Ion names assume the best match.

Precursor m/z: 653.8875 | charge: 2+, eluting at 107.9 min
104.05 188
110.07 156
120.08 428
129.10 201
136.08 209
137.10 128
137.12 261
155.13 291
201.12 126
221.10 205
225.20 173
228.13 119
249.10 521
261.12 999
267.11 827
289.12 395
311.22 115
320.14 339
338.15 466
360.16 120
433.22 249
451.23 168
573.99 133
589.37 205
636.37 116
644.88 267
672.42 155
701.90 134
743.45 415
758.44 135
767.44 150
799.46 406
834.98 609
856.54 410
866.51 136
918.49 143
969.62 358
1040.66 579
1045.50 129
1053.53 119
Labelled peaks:
267.11 → b2
1040.66 → y10
249.10 → b2-18
338.15 → b3
120.08 → Imm-F
743.45 → y7
856.54 → y8
969.62 → y9
320.14 → b3-18
155.13 → y1
644.88 → precursor-18^2
137.12 → y1-18
433.22 → b4-18
589.37 → y11^2
451.23 → b4
110.07 → Imm-H
672.42 → y6
311.22 → y3
Top candidate: EHALLAFTLGVK[+8.0142] (near certain)
Modified residues: a heavy SILAC label on K12
Matched intensity: 55%
Backbone bonds with an ion: 8 of 11
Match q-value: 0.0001
Order not shown by the fragments: F7-L9, G10-V11

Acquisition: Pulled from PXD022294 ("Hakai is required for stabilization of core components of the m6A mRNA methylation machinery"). The sample originates from Drosophila melanogaster. Sample details: strain: S2R+; material: cells; silac mix: Hakai knockdown (heavy) vs lacZ control knockdown (light), forward. The digestion used trypsin. The mass spectrometer used was Q Exactive Plus, with HCD as the fragmentation method.